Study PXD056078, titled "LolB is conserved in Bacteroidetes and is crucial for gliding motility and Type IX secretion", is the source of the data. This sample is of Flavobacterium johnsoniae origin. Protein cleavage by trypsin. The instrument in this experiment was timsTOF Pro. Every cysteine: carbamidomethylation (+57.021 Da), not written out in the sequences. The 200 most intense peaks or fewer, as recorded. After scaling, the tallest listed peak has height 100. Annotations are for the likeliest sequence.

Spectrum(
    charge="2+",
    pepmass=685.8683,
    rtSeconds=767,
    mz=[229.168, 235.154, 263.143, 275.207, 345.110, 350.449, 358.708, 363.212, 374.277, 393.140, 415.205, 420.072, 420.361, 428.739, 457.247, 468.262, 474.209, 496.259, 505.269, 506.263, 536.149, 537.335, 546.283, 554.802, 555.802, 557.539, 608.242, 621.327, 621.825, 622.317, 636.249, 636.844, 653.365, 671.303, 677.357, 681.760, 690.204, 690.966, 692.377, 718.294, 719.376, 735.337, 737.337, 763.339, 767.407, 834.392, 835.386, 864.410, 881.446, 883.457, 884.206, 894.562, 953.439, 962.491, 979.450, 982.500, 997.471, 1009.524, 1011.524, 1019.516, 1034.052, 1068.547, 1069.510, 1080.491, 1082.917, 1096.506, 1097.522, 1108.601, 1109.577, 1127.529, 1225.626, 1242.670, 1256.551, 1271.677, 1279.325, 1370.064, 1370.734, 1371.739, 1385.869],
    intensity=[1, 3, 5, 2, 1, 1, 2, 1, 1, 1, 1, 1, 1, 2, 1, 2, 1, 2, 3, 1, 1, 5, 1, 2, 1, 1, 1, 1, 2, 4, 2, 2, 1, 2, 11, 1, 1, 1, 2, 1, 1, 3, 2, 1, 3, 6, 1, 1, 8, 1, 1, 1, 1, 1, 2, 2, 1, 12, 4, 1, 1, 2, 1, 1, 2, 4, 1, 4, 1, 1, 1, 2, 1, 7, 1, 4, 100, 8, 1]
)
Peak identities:
y(2): 275.207
y(3): 374.277
y(4): 537.335
y(7): 881.446
y(8): 1009.524
y(8)²⁺: 505.269
y(9): 1108.601
y(9)²⁺: 554.802
y(10): 1271.677
b(2): 263.143
b(6): 719.376
b(7): 834.392
b(8): 997.471
y(7)-NH3: 864.410
y(8)-H2O²⁺: 496.259
y(9)-NH3²⁺: 546.283
b(8)-H2O: 979.450
prec-NH3²⁺: 677.357
prec: 1370.734
int(NDY): 393.140
int(YVKD): 506.263
prec iso1: 1371.739
Assignment: VYVKDNDYVKK
Chance of being right: 0.99
Modified residues: none; Chemical formula: C63H99N15O19; Monoisotopic mass: 1369.7242 Da; Error: -1.5 ppm; Backbone bonds with an ion: 8 of 10; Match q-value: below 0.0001; Order not shown by the fragments: D5-N6